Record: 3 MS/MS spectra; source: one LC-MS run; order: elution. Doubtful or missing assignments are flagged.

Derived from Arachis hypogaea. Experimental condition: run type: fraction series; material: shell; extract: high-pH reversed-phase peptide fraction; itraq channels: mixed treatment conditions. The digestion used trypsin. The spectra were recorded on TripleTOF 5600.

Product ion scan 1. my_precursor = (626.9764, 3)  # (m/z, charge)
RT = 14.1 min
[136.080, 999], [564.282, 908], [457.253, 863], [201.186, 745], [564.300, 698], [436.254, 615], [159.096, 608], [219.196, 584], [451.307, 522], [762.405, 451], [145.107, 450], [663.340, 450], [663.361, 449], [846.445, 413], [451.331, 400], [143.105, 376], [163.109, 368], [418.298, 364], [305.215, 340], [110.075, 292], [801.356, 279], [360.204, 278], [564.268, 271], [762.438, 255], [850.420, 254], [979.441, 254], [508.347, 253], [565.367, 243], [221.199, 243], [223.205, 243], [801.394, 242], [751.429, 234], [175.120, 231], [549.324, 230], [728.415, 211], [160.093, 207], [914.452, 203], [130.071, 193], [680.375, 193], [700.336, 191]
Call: [iTRAQ8plex]-SGDVVWETNEPGAGR with an M+1 precursor [99%]
Bond coverage: 8 of 14
Peak annotations:
ion	m/z
imm W	159.096
y1+	175.120
cleaved tag	305.215
y4+	360.204
y5+	457.253
b3+	564.300
b4+	663.361
y7+	700.336
b5+	762.438
y8+	801.394

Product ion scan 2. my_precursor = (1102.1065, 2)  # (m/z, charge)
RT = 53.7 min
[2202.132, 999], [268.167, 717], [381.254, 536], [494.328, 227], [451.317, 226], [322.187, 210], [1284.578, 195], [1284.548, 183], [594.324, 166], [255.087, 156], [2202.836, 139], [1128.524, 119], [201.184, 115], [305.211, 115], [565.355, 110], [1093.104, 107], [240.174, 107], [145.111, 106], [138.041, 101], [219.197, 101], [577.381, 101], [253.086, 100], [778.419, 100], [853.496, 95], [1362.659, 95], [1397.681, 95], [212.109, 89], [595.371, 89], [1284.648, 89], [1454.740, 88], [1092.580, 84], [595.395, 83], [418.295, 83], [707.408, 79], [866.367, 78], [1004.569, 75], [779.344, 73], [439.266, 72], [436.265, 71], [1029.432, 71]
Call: [iTRAQ8plex]-MSAIAFN[Deamidated]SVLDALNK[iTRAQ8plex] [50%]; or [iTRAQ8plex]-MSAIAFNSVLDALNK[iTRAQ8plex] with an M+1 precursor [5%]; or none of these [45%]
Peak annotations for the leading candidate:
ion	m/z
cleaved tag	305.211
y1+	451.317
y2+	565.355
b3+	594.324
b4+	707.408
p-H2O++	1093.104
b11+	1454.740

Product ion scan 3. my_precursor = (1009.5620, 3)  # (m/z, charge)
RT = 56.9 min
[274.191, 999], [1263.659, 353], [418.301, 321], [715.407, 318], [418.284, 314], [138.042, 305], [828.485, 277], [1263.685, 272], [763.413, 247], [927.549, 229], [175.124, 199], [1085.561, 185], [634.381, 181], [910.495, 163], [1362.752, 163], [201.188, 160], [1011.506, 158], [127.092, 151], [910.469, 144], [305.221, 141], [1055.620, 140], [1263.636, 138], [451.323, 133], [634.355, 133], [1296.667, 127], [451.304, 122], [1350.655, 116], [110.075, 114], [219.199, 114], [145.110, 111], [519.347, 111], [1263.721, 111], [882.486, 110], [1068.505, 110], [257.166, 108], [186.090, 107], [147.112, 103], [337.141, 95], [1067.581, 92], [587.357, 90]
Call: [iTRAQ8plex]-DEFTGK[iTRAQ8plex]GAIGQVC[Carbamidomethyl]QVIGAVVDVR [90%]
Bond coverage: 6 of 22
Specificity: one end was not made by the enzyme
Peak annotations:
ion	m/z
y2-NH3+	257.166
y2+	274.191
y5+	587.357
y7+	715.407
y8+	828.485
y9+	927.549
y10+	1055.620